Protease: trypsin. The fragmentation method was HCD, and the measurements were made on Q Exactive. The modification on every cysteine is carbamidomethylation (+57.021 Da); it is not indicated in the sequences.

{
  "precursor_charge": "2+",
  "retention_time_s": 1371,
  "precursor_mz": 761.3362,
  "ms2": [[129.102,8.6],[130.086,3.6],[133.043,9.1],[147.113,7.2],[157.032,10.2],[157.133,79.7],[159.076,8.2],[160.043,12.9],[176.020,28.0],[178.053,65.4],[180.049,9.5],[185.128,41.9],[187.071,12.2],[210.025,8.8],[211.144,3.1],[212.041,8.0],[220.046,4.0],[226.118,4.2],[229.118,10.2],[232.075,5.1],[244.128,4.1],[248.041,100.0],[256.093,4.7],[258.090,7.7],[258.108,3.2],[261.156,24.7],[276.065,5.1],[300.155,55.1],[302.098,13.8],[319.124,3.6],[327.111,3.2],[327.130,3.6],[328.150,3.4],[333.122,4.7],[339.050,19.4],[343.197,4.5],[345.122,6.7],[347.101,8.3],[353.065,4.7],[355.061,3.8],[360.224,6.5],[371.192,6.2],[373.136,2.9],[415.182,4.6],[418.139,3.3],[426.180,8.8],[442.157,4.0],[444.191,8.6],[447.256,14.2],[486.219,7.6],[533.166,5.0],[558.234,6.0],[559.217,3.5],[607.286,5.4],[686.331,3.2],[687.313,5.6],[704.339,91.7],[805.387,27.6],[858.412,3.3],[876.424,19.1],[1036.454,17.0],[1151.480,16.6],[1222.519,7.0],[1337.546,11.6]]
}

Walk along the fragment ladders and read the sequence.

For the precursor at m/z 761.3362 in charge state 2+, the neutral mass is 1520.658 Da.

y series, read from the C-terminus, starting from water plus a proton (19.018):
y1 147.113: +128.095 = K
y2 261.156: +114.043 = N
y3 360.224: +99.068 = V
y4 447.256: +87.032 = S
y5 607.286: +160.030 = C(+57.02)
y6 704.339: +97.053 = P
y7 805.387: +101.048 = T
y8 876.424: +71.037 = A
y9 1036.454: +160.030 = C(+57.02)
y10 1151.480: +115.026 = D
y11 1222.519: +71.039 = A
y12 1337.546: +115.027 = D
Gap from the last y ion to MH+: 184.12 = perhaps A + L/I (order unknown)

b series, reading in from the N-terminus, initial value a proton (1.007):
b2 185.128: +184.121 = perhaps A + L/I (order unknown)
b3 300.155: +115.027 = D
b4 371.192: +71.037 = A
b5 486.219: +115.027 = D

Putting the steps together: {184.121}DADCATPCSVNK. This is not a full sequence.

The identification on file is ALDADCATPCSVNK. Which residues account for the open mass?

184.121: AL, 184.121 by calculation
Peptide mass: 1520.660 Da (calculated).

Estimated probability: 0.99
Assigned peaks:
mz,ion
147.113,y1
261.156,y2
360.224,y3
447.256,y4
607.286,y5
704.339,y6
805.387,y7
876.424,y8
1036.454,y9
1151.480,y10
1222.519,y11
1337.546,y12
185.128,b2
300.155,b3
371.192,b4
486.219,b5
129.102,y1-H2O
130.086,y1-NH3
244.128,y2-NH3
343.197,y3-NH3
686.331,y6-H2O
687.313,y6-NH3
858.412,y8-H2O
157.133,a2
159.076,internal-DA-CO
187.071,internal-DA
229.118,internal-LD
232.075,internal-CA
258.090,internal-PC
276.065,internal-DC
302.098,internal-DAD
327.111,internal-PCS-H2O
333.122,internal-CAT
345.122,internal-PCS
347.101,internal-ADC
415.182,internal-LDAD
418.139,internal-ADCA
444.191,internal-PCSV
558.234,internal-PCSVN
133.043,imm C(cam)